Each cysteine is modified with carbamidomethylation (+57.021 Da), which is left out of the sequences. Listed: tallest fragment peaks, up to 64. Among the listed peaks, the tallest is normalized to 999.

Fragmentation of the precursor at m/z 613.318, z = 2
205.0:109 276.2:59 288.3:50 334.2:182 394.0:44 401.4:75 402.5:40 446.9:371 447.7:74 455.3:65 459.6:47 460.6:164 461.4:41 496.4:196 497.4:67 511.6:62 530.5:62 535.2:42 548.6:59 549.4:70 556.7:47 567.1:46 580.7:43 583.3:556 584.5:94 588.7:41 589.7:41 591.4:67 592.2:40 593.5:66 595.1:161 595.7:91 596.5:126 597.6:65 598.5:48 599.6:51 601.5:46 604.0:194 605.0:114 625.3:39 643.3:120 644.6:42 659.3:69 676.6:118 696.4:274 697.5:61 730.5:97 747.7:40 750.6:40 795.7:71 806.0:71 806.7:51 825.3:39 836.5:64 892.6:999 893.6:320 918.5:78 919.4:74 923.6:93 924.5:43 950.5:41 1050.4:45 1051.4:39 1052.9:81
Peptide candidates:
  FGEPVISGYTR (confident)
Formula: C56H84N14O17 | Intensity explained: 53% | Observed mass: 1224.621 Da
Ion assignments: 892.6 y8 | 583.3 y5 | 446.9 y8++ | 893.6 y8 13C | 696.4 y6 | 496.4 y4 | 334.2 b3 | 643.3 b6 | 205.0 b2 | 730.5 b7 | 584.5 y5 13C | 497.4 y4 13C | 530.5 b5 | 697.5 y6 13C | 276.2 y2 | 950.5 b9 | 625.3 b6-H2O

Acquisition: Sample conditions: organism: Thraustochytrium sp; strain: ATCC 26185; material: cells; treatment: NaCl 0 g/L. The peptides result from digestion with trypsin. Fragmentation: CID. Expect fragment mass errors of up to 0.5 m/z.